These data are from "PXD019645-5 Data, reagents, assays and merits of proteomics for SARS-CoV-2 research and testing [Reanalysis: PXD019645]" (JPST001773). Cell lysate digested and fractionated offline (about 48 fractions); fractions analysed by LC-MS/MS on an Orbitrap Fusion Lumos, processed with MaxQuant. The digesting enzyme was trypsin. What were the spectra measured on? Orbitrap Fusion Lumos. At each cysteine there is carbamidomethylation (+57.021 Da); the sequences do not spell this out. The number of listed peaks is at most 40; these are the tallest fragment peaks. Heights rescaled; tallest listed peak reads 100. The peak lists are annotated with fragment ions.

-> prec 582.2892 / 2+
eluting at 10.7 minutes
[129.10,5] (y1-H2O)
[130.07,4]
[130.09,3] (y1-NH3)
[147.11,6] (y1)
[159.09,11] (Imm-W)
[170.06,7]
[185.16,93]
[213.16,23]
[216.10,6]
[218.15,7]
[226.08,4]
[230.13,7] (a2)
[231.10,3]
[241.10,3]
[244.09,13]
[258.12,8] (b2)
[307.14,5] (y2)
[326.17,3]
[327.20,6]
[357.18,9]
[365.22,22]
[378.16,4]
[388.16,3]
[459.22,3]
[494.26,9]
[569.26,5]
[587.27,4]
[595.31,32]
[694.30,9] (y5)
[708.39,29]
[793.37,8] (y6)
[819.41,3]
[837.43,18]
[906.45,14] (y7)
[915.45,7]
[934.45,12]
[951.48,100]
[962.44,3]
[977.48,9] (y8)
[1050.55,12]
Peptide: WALVCNLCK
Probability correct: 99%
Mods: only the fixed ones
Error: +1.0 ppm
Cleavages seen: 6 of 8
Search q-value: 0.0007